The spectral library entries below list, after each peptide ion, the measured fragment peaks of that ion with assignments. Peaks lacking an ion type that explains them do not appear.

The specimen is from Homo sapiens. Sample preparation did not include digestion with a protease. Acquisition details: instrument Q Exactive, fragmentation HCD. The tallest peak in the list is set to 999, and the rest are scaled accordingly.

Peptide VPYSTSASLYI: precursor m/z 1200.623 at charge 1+
	(136.077 : 217) = immonium Y
	(169.135 : 196) = a2
	(197.130 : 272) = b2
	(233.130 : 166) = internal PY-CO
	(261.125 : 270) = internal PY
	(295.167 : 121) = y2
	(330.147 : 189) = internal PYS-H2O
	(348.158 : 369) = internal PYS
	(360.194 : 246) = b3
	(447.227 : 229) = b4
	(449.206 : 285) = internal PYST
	(530.264 : 370) = b5-H2O
	(536.239 : 140) = internal PYSTS
	(548.275 : 230) = b5
	(607.273 : 392) = internal PYSTSA
	(617.296 : 305) = b6-H2O
	(635.306 : 202) = b6
	(678.351 : 237) = a7
	(688.335 : 441) = b7-H2O
	(706.345 : 467) = b7
	(765.382 : 115) = a8
	(775.367 : 999) = b8-H2O
	(793.378 : 562) = b8
	(878.468 : 337) = a9
	(888.452 : 781) = b9-H2O
	(906.463 : 600) = b9
	(1041.531 : 141) = a10
	(1051.516 : 172) = b10-H2O
	(1069.527 : 376) = b10
	(1101.553 : 167) = y10
	(1182.614 : 157) = p-H2O
Estimated probability: 0.99

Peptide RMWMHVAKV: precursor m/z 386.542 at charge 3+
	(143.119 : 60) = internal VA-CO
	(159.093 : 163) = immonium W
	(171.114 : 58) = internal VA
	(200.141 : 279) = internal AK
	(209.141 : 111) = internal HV-CO
	(237.137 : 173) = internal HV
	(246.183 : 207) = y2
	(277.178 : 98) = y5++
	(288.151 : 120) = b2
	(308.174 : 68) = internal HVA
	(317.221 : 230) = y3
	(371.670 : 999) = b5++
	(380.868 : 190) = p-NH3+++
	(381.202 : 193) = p-NH3+++ M+1
	(416.290 : 182) = y4
	(421.205 : 357) = b6++
	(446.236 : 121) = a3
	(456.724 : 262) = b7++
	(474.232 : 281) = b3
	(520.770 : 71) = b8++
	(553.350 : 126) = y5
	(577.277 : 334) = a4
	(605.273 : 907) = b4
	(714.340 : 75) = a5
	(742.333 : 501) = b5
	(813.406 : 133) = a6
	(841.402 : 183) = b6
	(912.440 : 106) = b7
Estimated probability: 0.99

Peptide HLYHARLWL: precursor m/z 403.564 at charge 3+
	(132.103 : 999) = y1
	(136.077 : 162) = immonium Y
	(159.093 : 440) = immonium W
	(223.157 : 319) = a2
	(251.152 : 406) = b2
	(276.142 : 217) = b4++
	(381.199 : 88) = b6-NH3++
	(389.712 : 480) = b6++
	(396.205 : 233) = b3-H2O
	(398.238 : 148) = y6++
	(414.217 : 216) = b3
	(446.254 : 208) = b7++
	(527.312 : 65) = internal ARLW
	(528.269 : 56) = internal YHAR
	(539.295 : 125) = b8++
	(587.370 : 107) = y4
	(658.409 : 440) = y5
	(795.467 : 63) = y6
Estimated probability: 0.99